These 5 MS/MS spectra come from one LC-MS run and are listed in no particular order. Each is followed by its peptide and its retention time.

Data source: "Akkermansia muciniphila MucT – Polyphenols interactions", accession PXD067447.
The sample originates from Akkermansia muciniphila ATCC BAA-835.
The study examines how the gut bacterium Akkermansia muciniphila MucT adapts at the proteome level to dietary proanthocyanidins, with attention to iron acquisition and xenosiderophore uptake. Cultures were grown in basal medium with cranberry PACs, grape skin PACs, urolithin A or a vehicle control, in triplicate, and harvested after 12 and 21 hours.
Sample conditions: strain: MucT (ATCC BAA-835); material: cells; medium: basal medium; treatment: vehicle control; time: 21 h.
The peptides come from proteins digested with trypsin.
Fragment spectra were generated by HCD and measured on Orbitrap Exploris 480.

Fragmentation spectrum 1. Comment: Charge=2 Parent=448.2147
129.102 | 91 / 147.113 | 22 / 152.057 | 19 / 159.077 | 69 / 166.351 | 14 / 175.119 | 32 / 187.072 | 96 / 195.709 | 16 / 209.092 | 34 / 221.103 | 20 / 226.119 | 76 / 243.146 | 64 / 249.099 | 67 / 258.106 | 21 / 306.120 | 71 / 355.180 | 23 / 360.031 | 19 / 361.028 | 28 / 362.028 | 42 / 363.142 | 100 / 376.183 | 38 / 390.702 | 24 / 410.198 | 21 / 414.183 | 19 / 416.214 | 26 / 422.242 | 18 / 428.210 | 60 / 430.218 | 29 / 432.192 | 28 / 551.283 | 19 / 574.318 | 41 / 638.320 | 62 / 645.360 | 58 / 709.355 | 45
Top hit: DAASEKM(ox)K (prob. 0.99)
Peak labels:
147.113 y1
422.242 y3
551.283 y4
638.320 y5
709.355 y6
355.180 y6++
390.702 y7++
187.072 b2
258.106 b3
129.102 y1-H2O
574.318 y5-CH4SO
645.360 y6-CH4SO
159.077 a2
416.214 precursor-CH4SO++
Retention time: 6.5 min

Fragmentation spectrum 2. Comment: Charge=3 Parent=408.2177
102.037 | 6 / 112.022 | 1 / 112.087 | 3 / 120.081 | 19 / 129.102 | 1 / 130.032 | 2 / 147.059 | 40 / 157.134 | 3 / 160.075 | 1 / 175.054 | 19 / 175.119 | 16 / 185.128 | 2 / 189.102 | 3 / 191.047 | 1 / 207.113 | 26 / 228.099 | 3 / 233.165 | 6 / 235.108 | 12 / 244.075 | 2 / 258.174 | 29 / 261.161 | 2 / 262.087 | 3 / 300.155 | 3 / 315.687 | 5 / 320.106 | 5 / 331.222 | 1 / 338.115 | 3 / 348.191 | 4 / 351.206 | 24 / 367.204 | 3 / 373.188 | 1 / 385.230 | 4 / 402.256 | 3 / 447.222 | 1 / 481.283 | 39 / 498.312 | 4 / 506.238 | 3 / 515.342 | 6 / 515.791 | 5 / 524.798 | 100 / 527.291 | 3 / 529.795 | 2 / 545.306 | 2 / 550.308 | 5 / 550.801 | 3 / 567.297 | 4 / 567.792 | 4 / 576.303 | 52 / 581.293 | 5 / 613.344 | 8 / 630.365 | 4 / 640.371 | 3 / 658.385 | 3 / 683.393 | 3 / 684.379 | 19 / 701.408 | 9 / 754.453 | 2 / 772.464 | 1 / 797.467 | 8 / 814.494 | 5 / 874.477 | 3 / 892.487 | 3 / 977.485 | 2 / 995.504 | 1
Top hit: ACSFLADLARR (prob. 0.99)
Peak labels:
175.119 y1
331.222 y2
402.256 y3
515.342 y4
258.174 y4++
630.365 y5
315.687 y5++
701.408 y6
351.206 y6++
814.494 y7
481.283 y8++
524.798 y9++
576.303 y10++
175.054 b2
262.087 b3
385.230 y3-NH3
498.312 y4-NH3
613.344 y5-NH3
683.393 y6-H2O
684.379 y6-NH3
797.467 y7-NH3
515.791 y9-H2O++
567.297 y10-H2O++
567.792 y10-NH3++
244.075 b3-H2O
147.059 a2
157.134 internal LA-CO
185.128 internal LA
191.047 internal CS
207.113 internal SF-CO
233.165 internal FL-CO
235.108 internal SF
261.161 internal FL
300.155 internal LAD
320.106 internal CSF-H2O
338.115 internal CSF
348.191 internal SFL
447.222 internal FLAD
112.087 imm. R-NH3
120.081 imm. F
Retention time: 31.6 min

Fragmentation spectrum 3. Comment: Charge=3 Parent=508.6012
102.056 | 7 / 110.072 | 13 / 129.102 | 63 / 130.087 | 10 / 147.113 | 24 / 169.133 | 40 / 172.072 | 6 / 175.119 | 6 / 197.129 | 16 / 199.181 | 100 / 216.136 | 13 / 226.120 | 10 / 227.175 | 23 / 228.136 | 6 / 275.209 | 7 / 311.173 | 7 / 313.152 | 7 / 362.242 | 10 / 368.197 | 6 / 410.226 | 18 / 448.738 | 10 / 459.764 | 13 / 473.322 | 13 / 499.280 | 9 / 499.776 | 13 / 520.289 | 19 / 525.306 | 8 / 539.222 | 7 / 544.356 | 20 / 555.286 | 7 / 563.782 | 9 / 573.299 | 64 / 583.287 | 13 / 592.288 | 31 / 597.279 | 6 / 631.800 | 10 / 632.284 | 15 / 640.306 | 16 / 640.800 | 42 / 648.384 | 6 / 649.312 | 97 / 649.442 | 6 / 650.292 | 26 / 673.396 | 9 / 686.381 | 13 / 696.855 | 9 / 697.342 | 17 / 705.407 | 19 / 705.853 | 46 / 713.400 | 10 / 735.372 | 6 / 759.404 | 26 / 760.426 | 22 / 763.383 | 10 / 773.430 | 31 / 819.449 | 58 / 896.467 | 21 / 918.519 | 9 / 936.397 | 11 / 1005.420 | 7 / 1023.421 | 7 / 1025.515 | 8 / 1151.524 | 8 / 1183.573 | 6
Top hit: LLNGTEHSFYSKK (prob. 0.99)
Peak labels:
147.113 y1
275.209 y2
362.242 y3
525.306 y4
759.404 y6
896.467 y7
448.738 y7++
1025.515 y8
563.782 y9++
1183.573 y10
592.288 y10++
649.312 y11++
705.853 y12++
227.175 b2
499.280 b5
129.102 y1-H2O
130.087 y1-NH3
583.287 y10-H2O++
640.306 y11-H2O++
640.800 y11-NH3++
696.855 y12-H2O++
697.342 y12-NH3++
199.181 a2
172.072 internal NG
216.136 internal SK
228.136 internal LN
102.056 imm. E
110.072 imm. H
Retention time: 14.4 min

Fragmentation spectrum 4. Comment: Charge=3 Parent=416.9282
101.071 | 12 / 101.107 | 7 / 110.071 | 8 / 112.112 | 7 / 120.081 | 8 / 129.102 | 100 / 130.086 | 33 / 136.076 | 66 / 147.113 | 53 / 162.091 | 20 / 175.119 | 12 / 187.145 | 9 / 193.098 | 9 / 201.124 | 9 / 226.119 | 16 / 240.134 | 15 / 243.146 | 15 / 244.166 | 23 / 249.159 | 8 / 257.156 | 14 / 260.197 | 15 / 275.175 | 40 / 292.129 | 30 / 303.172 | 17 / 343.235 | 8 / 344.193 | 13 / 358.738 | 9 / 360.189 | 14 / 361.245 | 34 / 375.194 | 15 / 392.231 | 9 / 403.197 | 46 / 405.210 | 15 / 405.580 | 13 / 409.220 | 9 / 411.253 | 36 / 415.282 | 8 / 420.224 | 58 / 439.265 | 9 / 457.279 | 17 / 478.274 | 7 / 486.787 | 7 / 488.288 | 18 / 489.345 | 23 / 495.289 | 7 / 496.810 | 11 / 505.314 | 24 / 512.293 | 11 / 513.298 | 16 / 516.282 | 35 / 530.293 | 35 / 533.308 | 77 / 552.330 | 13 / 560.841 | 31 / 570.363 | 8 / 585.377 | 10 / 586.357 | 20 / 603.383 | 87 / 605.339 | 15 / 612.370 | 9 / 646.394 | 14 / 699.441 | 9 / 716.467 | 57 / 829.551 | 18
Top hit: KGAYLLNKTLK (prob. 0.99)
Peak labels:
147.113 y1
260.197 y2
361.245 y3
489.345 y4
603.383 y5
716.467 y6
358.738 y6++
829.551 y7
415.282 y7++
496.810 y8++
560.841 y10++
420.224 b4
533.308 b5
646.394 b6
495.289 b9++
129.102 y1-H2O
130.086 y1-NH3
343.235 y3-H2O
585.377 y5-H2O
586.357 y5-NH3
699.441 y6-NH3
552.330 y10-NH3++
240.134 b3-NH3
120.081 b3-H2O++
403.197 b4-NH3
516.282 b5-NH3
101.107 a1
392.231 a4
505.314 a5
411.253 precursor-NH3+++
243.146 internal NK
292.129 internal GAY
344.193 internal NKT
457.279 internal LNKT
136.076 imm. Y
Retention time: 14.8 min

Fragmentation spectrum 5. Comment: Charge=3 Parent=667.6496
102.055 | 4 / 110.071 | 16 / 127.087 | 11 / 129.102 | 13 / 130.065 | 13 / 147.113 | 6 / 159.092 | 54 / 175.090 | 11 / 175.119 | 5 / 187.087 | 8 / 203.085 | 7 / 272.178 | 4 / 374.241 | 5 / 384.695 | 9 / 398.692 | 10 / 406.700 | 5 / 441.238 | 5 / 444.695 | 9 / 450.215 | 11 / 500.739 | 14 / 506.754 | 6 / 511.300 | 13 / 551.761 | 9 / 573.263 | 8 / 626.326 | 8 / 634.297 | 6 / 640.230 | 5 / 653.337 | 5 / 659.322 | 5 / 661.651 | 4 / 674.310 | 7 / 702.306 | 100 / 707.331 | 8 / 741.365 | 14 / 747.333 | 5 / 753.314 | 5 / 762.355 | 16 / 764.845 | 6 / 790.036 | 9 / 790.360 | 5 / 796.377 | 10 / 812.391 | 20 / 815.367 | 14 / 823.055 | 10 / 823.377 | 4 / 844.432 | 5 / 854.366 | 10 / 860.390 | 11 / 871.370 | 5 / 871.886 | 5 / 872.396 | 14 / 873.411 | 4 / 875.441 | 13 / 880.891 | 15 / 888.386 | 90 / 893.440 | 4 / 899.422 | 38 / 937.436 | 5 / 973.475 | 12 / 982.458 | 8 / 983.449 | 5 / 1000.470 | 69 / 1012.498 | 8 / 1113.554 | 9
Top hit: RGEETEWITSADDHNIK (prob. 0.99)
Peak labels:
147.113 y1
374.241 y3
511.300 y4
626.326 y5
812.391 y7
406.700 y7++
899.422 y8
450.215 y8++
1000.470 y9
500.739 y9++
1113.554 y10
573.263 b5
702.306 b6
888.386 b7
444.695 b7++
551.761 b9++
871.370 b15++
129.102 y1-H2O
982.458 y9-H2O
674.310 a6
860.390 a7
661.651 precursor-H2O+++
102.055 imm. E
110.071 imm. H
159.092 imm. W
Retention time: 21.9 min